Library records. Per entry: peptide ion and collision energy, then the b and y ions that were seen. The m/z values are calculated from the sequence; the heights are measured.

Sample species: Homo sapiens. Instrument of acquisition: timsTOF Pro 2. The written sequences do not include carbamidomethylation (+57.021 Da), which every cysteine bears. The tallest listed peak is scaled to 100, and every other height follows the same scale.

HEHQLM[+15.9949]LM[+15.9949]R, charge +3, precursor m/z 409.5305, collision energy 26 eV
Mz 266.617 height 100.0 id b4++; Mz 291.641 height 72.3 id y4++
Mz 323.159 height 59.2 id b5++; Mz 396.677 height 68.2 id b6++
Mz 404.168 height 46.1 id b3; Mz 435.238 height 48.2 id y3
Mz 532.226 height 63.7 id b4; Mz 582.274 height 59.2 id y4
Mz 645.310 height 84.5 id b5; Mz 792.346 height 41.6 id b6
Mz 823.416 height 12.2 id y6

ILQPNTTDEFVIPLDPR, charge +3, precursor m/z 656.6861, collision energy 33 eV
Mz 272.172 height 52.8 id y2; Mz 299.171 height 89.7 id y5++
Mz 355.234 height 36.5 id b3; Mz 355.713 height 100.0 id y6++
Mz 387.199 height 28.2 id y3; Mz 566.330 height 41.2 id b5
Mz 597.336 height 26.6 id y5; Mz 710.420 height 49.8 id y6
Mz 809.488 height 54.5 id y7; Mz 883.452 height 25.2 id b8
Mz 956.556 height 10.3 id y8; Mz 1012.495 height 41.2 id b9
Mz 1159.563 height 29.6 id b10

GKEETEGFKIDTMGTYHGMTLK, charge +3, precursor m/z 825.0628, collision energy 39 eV
Mz 444.209 height 49.6 id b4; Mz 492.285 height 22.0 id y4
Mz 545.257 height 21.6 id b5; Mz 549.307 height 72.4 id y5
Mz 560.288 height 100.0 id b10++; Mz 617.801 height 46.0 id b11++
Mz 674.299 height 26.8 id b6; Mz 677.810 height 73.2 id y12++
Mz 686.365 height 43.2 id y6; Mz 762.356 height 52.0 id b14++
Mz 812.880 height 48.0 id b15++; Mz 878.389 height 40.8 id b8
Mz 950.476 height 41.6 id y8; Mz 962.941 height 54.4 id b17++
Mz 964.966 height 51.6 id y17++; Mz 1006.484 height 38.8 id b9
Mz 1007.498 height 54.8 id y9; Mz 1015.490 height 50.8 id y18++
Mz 1080.011 height 51.6 id y19++; Mz 1107.496 height 41.2 id b20++
Mz 1138.538 height 37.2 id y10; Mz 1144.532 height 34.0 id y20++
Mz 1234.595 height 52.8 id b11